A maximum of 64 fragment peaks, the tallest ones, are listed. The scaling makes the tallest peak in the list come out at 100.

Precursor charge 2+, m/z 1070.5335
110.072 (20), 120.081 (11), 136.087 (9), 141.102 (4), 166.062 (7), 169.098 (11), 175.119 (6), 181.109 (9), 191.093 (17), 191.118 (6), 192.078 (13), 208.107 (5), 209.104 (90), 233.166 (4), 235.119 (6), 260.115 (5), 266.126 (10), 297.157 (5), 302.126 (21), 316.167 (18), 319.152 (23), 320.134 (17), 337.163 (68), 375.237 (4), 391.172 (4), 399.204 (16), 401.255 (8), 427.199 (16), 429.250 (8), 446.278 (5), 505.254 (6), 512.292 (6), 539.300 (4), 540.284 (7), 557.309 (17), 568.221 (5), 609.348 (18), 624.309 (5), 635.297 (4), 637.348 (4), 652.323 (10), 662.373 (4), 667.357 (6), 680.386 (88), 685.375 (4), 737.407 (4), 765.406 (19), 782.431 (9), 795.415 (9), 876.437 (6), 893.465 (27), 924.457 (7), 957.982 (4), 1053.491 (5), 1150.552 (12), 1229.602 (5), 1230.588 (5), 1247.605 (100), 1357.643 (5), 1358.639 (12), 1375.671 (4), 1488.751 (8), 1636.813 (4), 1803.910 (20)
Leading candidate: AHQPAFLQPPEEDAPHSLR, 0.99
Modified residues: none
Mass error: +1.3 ppm
Cleavages seen: 15 of 18
Stretches of unproven order: A1-H2, P4-A5, S17-L18
Explained peaks:
  110.072 imm H
  120.081 imm F
  141.102 internal PA-CO
  169.098 internal PA
  175.119 y1
  181.109 a2
  191.093 b2-H2O
  209.104 b2
  235.119 internal PH
  266.126 internal HQ
  297.157 internal QPA
  316.167 internal PAF
  319.152 b3-H2O
  320.134 b3-NH3
  337.163 b3
  375.237 y3
  429.250 internal PAFL
  505.254 b5
  512.292 y4
  557.309 internal PAFLQ
  609.348 y5
  624.309 y11^2
  635.297 b6-NH3
  652.323 b6
  662.373 y6-H2O
  680.386 y6
  737.407 a7
  765.406 b7
  795.415 y7
  876.437 b8-NH3
  893.465 b8
  924.457 y8
  957.982 y17-NH3^2
  1053.491 y9
  1150.552 y10
  1229.602 y11-H2O
  1230.588 y11-NH3
  1247.605 y11
  1357.643 y12-H2O
  1358.639 y12-NH3
  1375.671 y12
  1488.751 y13
  1803.910 y16

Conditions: This sample is of Homo sapiens origin. The digestion used trypsin. Note that fragmentation was by HCD.